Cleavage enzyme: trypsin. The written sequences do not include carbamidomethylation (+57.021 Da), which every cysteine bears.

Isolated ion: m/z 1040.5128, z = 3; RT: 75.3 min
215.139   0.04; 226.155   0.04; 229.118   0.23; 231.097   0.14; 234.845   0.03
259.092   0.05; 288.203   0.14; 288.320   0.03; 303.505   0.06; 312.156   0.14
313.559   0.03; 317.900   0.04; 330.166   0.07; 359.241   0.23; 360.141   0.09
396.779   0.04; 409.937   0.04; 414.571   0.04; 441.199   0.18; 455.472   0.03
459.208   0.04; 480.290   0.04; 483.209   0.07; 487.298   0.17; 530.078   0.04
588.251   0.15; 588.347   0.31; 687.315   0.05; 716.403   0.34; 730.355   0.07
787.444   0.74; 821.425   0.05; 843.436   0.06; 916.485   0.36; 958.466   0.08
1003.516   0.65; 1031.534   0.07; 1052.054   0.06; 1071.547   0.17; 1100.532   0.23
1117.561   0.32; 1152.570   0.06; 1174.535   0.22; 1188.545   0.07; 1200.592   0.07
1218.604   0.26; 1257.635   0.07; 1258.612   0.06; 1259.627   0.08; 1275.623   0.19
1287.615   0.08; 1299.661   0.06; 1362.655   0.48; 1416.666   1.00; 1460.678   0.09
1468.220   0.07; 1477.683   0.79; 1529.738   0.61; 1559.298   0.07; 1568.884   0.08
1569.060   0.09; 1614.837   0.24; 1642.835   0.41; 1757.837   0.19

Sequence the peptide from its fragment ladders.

Neutral mass 3118.517 Da (precursor m/z 1040.5128, 3+).

y series, C-terminal end first, starting from the mass of water plus a proton (19.018):
y2 288.203: +269.185 = a gap consistent with L/I + R
y3 359.241: +71.038 = A
y4 487.298: +128.057 = Q
y5 588.347: +101.049 = T
y6 716.403: +128.056 = Q
y7 787.444: +71.041 = A
y8 916.485: +129.041 = E
y9 1003.516: +87.031 = S
y10 1117.561: +114.045 = N
y11 1218.604: +101.043 = T
y12 1275.623: +57.019 = G
y13 1362.655: +87.032 = S
y14 1477.683: +115.028 = D
The gap from the last y ion to the whole peptide (MH+) is 1641.84, which corresponds to an unresolved gap

Reading from the N-terminal end, the b series starts at a proton (1.007):
b2 229.118: +228.111 = a gap consistent with D + L/I, or E + V, or M + P
b3 330.166: +101.048 = T
b4 459.208: +129.042 = E
b5 588.251: +129.043 = E
b6 687.315: +99.064 = V
b(n) 1174.535: +487.220 = an unresolved gap
b(n) 1287.615: +113.080 = L/I
b(n) 1416.666: +129.051 = E
b(n) 1529.738: +113.072 = L/I
b(n) 1642.835: +113.097 = L/I

From these steps alone: {228.111}TEEV{487.220}LELLDSGTNSEAQTQA{269.185}. L is written for L/I.

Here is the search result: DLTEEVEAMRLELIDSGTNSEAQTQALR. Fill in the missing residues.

DL weighs 228.111, for the gap of 228.111.
EAMR weighs 487.221, for the gap of 487.220.
LR weighs 269.185, for the gap of 269.185.
Whole peptide: calculated 3118.509 Da, measured 3118.517.

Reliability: 99%
Peak annotations: 288.203 [y2], 359.241 [y3], 487.298 [y4], 588.347 [y5], 716.403 [y6], 787.444 [y7], 916.485 [y8], 1003.516 [y9], 1117.561 [y10], 1218.604 [y11], 1275.623 [y12], 1362.655 [y13], 1477.683 [y14], 1152.570 [y21^2+], 229.118 [b2], 330.166 [b3], 459.208 [b4], 588.251 [b5], 687.315 [b6], 1174.535 [b10], 1287.615 [b11], 1416.666 [b12], 1529.738 [b13], 1642.835 [b14], 1100.532 [y10-17], 1200.592 [y11-18], 1258.612 [y12-17], 1460.678 [y14-17], 843.436 [y16-18^2+], 312.156 [b3-18], 441.199 [b4-18], 1259.627 [a11], 1614.837 [a14], 215.139 [internal LT], 231.097 [internal TE], 259.092 [internal EE], 360.141 [internal TEE]